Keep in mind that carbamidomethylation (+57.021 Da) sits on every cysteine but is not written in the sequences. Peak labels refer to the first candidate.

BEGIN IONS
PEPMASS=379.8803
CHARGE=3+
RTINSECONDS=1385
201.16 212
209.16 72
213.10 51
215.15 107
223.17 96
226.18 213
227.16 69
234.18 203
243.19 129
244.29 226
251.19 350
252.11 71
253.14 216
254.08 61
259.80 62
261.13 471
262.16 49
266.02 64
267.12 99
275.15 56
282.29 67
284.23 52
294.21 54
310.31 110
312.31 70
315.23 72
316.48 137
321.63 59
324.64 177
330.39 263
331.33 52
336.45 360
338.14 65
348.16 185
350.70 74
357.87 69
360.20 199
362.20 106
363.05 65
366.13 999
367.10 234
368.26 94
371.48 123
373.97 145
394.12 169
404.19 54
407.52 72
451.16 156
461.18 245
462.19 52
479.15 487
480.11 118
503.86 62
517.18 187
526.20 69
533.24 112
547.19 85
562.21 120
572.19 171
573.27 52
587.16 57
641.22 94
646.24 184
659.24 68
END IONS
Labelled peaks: 261.13 is y2 +NK, 360.20 is y3 +V, 562.21 is y5 +TT, 251.19 is b2 +LH, 366.13 is b3 +D, 479.15 is b4 +I, 348.16 is b3-18, 223.17 is a2, 338.14 is a3, 330.39 is y6(2+) or b6-18(2+), 461.18 is y4 or b4-18, 373.97 is parent-18(3+), 367.10 is b3 13C, 480.11 is b4 13C
Interpretation: LHDIPTTVNK, probability 99%
PTMs: none; Chemical formula: C50H84N14O16; Mass error: +0.1 ppm; Explained intensity: 43%; Bond coverage: 6 of 9; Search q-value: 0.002; Taxon: Bacillus subtilis; Residues the ladder does not order: L1-H2, N9-K10

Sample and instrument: The sample analysed here came from Bacillus subtilis subsp. subtilis NCIB 3610 = ATCC 6051 = DSM 10. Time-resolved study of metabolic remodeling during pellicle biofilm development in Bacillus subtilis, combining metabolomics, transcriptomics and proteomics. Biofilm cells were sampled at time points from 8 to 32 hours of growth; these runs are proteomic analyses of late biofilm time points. The sample: strain: NCIB 3610; material: pellicle biofilm cells; time: 32 h. Proteins were subjected to digestion with trypsin. Fragmentation by HCD. MS2 resolution: low (0.5 m/z tolerance).